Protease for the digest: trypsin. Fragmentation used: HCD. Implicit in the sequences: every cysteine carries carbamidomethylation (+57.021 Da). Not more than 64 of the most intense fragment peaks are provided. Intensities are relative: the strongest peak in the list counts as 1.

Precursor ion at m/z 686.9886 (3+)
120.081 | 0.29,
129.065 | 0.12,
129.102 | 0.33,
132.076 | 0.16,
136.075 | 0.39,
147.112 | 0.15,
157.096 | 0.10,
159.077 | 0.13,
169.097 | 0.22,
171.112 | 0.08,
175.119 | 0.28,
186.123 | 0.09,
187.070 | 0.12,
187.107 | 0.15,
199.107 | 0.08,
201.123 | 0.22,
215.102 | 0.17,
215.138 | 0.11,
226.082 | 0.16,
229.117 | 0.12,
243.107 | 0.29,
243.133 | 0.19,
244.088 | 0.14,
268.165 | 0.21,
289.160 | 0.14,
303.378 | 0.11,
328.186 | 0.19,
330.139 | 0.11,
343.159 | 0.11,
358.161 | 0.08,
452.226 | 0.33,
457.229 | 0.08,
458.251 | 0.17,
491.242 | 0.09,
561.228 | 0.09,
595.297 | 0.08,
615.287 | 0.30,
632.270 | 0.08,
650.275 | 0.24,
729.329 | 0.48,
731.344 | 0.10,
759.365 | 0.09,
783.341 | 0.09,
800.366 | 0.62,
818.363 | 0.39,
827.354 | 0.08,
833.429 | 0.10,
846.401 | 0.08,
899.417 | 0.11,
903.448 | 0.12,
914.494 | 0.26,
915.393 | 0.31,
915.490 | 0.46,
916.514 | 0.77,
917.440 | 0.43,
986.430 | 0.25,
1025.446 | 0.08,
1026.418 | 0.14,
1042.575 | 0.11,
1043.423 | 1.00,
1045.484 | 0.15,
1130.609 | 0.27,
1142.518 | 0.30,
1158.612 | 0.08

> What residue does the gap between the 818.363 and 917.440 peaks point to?
gap=99.077; residue=valine (V); residue mass=99.068

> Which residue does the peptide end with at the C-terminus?
R, arginine.

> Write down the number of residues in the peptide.
Number of residues: 20.

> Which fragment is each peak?
y1+ at 175.12; y2+ at 289.16; y3+ at 452.23; y4+ at 615.29; y5+ at 729.33; y6+ at 800.37; y7+ at 915.39; y8+ at 986.43; y10+ at 1142.52; b2+ at 159.08; b7+ at 650.28; b9+ at 818.36; b10+ at 917.44; y6-NH3+ at 783.34; y9-H2O+ at 1025.45; y9-NH3+ at 1026.42; b6-H2O+ at 561.23; b7-H2O+ at 632.27; b10-H2O+ at 899.42; int GA at 129.07; int VG-CO at 129.10; int VG at 157.10; int AP at 169.10; int AV at 171.11; int AD at 187.07; int PAV at 268.17; int VGAD at 343.16; F immonium at 120.08; Y immonium at 136.08

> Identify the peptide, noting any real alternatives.
ASSGFEAPAVVGADANYYNR
Confidence in the match: 99%
Competing matches: none close

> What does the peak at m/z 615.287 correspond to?
m/z 615.287 represents y4+, namely the last 4 residues (YYNR), charge 1+.

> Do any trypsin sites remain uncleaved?
None were missed.